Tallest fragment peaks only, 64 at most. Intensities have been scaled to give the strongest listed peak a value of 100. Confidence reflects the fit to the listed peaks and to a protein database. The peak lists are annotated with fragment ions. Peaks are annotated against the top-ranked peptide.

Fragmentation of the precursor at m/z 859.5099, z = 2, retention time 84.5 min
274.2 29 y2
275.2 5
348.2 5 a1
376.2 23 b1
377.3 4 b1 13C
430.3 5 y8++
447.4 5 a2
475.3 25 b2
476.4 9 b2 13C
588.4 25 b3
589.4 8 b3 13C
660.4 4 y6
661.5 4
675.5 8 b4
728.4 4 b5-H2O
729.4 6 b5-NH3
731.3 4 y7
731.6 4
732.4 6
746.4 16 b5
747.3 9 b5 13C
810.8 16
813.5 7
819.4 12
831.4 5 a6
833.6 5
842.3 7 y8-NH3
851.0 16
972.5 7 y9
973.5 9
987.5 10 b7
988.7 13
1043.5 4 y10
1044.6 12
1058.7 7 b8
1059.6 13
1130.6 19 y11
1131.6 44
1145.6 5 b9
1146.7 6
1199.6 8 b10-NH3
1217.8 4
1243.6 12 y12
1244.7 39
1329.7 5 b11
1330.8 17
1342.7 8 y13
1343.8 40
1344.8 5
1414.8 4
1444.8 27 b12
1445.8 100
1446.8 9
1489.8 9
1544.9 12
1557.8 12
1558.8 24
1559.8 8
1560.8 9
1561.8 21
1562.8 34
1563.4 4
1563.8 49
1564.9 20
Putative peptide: [TMTpro]-AVISALQASAIDVR
Chance of being right: 0.99
Calculated monoisotopic mass: 1717.0059 Da
Precursor mass error: -0.4 ppm
Explained intensity: 35%
Bonds covered: 11 of 13
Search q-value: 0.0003
Observed mass: 1717.005 Da
Order not fixed by the main ion series: A10-I11, V13-R14

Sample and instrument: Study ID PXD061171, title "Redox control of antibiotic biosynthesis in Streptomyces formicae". Organism of origin: Streptomyces formicae. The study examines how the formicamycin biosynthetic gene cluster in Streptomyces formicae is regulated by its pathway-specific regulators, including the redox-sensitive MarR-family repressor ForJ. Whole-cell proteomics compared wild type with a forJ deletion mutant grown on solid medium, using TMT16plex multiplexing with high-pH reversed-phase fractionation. Sample conditions: material: whole-cell biomass; medium: SFM agar; time: 5 days growth. The digesting enzyme was trypsin. MS instrument: Orbitrap Eclipse | fragmentation: CID. MS2 resolution: low (0.5 m/z tolerance).